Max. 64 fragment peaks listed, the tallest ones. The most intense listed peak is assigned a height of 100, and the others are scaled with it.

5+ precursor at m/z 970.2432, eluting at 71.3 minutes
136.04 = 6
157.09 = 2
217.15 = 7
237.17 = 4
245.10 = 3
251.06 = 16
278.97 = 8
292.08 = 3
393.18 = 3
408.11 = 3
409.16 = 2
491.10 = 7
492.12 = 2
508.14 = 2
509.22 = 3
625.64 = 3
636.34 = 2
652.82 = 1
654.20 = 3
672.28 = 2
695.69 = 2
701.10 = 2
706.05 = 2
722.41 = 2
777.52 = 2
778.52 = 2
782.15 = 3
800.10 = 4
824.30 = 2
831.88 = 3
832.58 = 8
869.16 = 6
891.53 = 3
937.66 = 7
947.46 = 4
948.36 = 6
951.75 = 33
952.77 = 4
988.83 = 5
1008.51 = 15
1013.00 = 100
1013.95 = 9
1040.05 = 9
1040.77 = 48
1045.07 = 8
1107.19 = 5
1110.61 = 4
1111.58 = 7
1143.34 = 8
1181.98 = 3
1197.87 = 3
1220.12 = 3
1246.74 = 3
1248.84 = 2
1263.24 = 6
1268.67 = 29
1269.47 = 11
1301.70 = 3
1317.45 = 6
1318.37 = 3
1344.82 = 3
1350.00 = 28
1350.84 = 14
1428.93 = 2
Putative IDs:
1) DYETYQPFPNSTRNYDESFFEDQVHHRPPASEYTMHLGLK picked at isotope +1 (fair)
Measured neutral mass: 4846.180 Da (M+1 peak)
Explained peaks:
136.04 = 6 [imm. Y]
157.09 = 2 [?]
217.15 = 7 [?]
237.17 = 4 [?]
245.10 = 3 [?]
251.06 = 16 [a2]
278.97 = 8 [b2]
292.08 = 3 [?]
393.18 = 3 [?]
408.11 = 3 [b3]
409.16 = 2 [?]
491.10 = 7 [b4-18]
492.12 = 2 [b4-18 iso1]
508.14 = 2 [?]
509.22 = 3 [b4]
625.64 = 3 [?]
636.34 = 2 [?]
652.82 = 1 [?]
654.20 = 3 [b5-18]
672.28 = 2 [b5]
695.69 = 2 [?]
701.10 = 2 [?]
706.05 = 2 [?]
722.41 = 2 [?]
777.52 = 2 [?]
778.52 = 2 [?]
782.15 = 3 [?]
800.10 = 4 [?]
824.30 = 2 [?]
831.88 = 3 [?]
832.58 = 8 [?]
869.16 = 6 [?]
891.53 = 3 [?]
937.66 = 7 [y16^2]
947.46 = 4 [?]
948.36 = 6 [?]
951.75 = 33 [?]
952.77 = 4 [?]
988.83 = 5 [?]
1008.51 = 15 [?]
1013.00 = 100 [?]
1013.95 = 9 [?]
1040.05 = 9 [?]
1040.77 = 48 [?]
1045.07 = 8 [?]
1107.19 = 5 [?]
1110.61 = 4 [?]
1111.58 = 7 [?]
1143.34 = 8 [?]
1181.98 = 3 [?]
1197.87 = 3 [?]
1220.12 = 3 [?]
1246.74 = 3 [y21^2]
1248.84 = 2 [?]
1263.24 = 6 [?]
1268.67 = 29 [y32^3]
1269.47 = 11 [?]
1301.70 = 3 [?]
1317.45 = 6 [?]
1318.37 = 3 [?]
1344.82 = 3 [?]
1350.00 = 28 [y34^3 or b33^3]
1350.84 = 14 [?]
1428.93 = 2 [?]

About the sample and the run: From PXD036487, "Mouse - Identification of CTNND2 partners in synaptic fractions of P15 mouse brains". Organism: Mus musculus. Sample conditions: strain: Swiss; material: brain synaptic membrane fraction; time: postnatal day 15. Proteolytic enzyme: trypsin. MS/MS on Orbitrap Fusion, fragmentation by HCD. Fragment m/z values are accurate only to about 0.5.